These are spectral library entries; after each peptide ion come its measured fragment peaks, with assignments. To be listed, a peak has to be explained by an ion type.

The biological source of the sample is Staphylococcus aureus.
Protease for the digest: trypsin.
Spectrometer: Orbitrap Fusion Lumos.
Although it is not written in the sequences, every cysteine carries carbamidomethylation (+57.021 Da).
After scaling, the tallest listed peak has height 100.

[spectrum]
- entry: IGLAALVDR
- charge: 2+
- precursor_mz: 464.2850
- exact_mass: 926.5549
143.117	4 (a2)
157.133	5 (int(LA-CO))
171.112	11 (b2)
175.118	15 (y1)
185.128	4 (int(LA))
242.149	6 (int(GLA))
256.166	3 (int(LAA))
273.119	3 (y2-NH3)
284.197	8 (b3)
313.186	5 (int(GLAA))
355.232	2 (b4)
372.186	2 (y3-NH3)
389.215	7 (y3)
502.298	20 (y4)
573.335	52 (y5)
644.373	75 (y6)
757.457	10 (y7)
814.479	100 (y8)
Confidence in the match: very strong, 99%

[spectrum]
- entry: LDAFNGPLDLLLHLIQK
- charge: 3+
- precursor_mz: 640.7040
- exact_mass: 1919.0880
120.080	46 (imm F)
129.102	19 (y1-H2O)
147.113	21 (y1)
201.123	50 (a2)
229.118	100 (b2)
275.169	20 (y2)
300.153	22 (b3)
388.256	33 (y3)
501.343	23 (y4)
638.397	33 (y5)
737.445	33 (y13^2)
751.469	37 (y6)
864.565	52 (y7)
1092.672	54 (y9)
1359.837	65 (y12)
Confidence in the match: very strong, 99%

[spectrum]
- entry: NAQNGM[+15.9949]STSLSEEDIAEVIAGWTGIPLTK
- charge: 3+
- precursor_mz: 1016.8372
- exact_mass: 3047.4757
183.149	3 (int(IP-CO))
201.087	6 (int(AE))
201.123	3 (int(SL))
211.144	4 (int(IP))
217.081	2 (int(SE))
229.118	3 (int(DI))
230.149	3 (y2-H2O)
248.160	15 (y2)
300.155	4 (int(DIA))
312.192	6 (int(PLT))
314.146	5 (b3)
361.245	3 (y3)
374.119	2 (int(EED))
440.287	6 (y4-H2O)
458.298	100 (y4)
461.152	9 (int(SEED))
571.382	3 (y5)
628.404	12 (y6)
729.452	12 (y7)
803.304	2 (b8-NH3)
915.530	13 (y8)
972.552	44 (y9)
1003.416	5 (b10-NH3)
1043.589	28 (y10)
1090.452	3 (b11-NH3)
1156.672	18 (y11)
1219.498	3 (b12-NH3)
1255.737	5 (y12)
1384.778	4 (y13)
1455.812	3 (y14)
1463.563	12 (b14-NH3)
1576.642	6 (b15-NH3)
1647.687	3 (b16-NH3)
Confidence in the match: very strong, 99%

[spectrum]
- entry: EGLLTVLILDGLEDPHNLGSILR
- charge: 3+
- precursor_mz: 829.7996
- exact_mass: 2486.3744
171.113	2 (int(GL))
175.118	4 (y1)
187.071	5 (b2)
199.180	5 (int(LL-CO))
201.123	4 (int(TV))
213.160	2 (int(VL))
227.175	6 (int(LL))
229.118	2 (int(LD))
235.118	2 (int(PH))
272.163	2 (a3)
286.140	5 (int(LDG))
296.198	2 (int(LTV-H2O))
300.155	10 (b3)
314.207	5 (int(LTV))
342.203	2 (int(ILD))
371.229	2 (int(LGSI))
399.223	5 (int(ILDG))
413.238	2 (b4)
427.290	3 (int(LLTV))
455.264	3 (y8^2)
496.276	6 (b5-H2O)
545.341	6 (y5)
595.344	8 (b6-H2O)
613.355	2 (b6)
658.424	4 (y6)
708.429	4 (b7-H2O)
772.466	8 (y7)
909.527	3 (y8)
1006.580	100 (y9)
1121.606	15 (y10)
1250.647	15 (y11)
1420.761	21 (y13)
1535.783	29 (y14)
1648.859	28 (y15)
1761.946	12 (y16)
1875.024	7 (y17)
Confidence in the match: very strong, 99%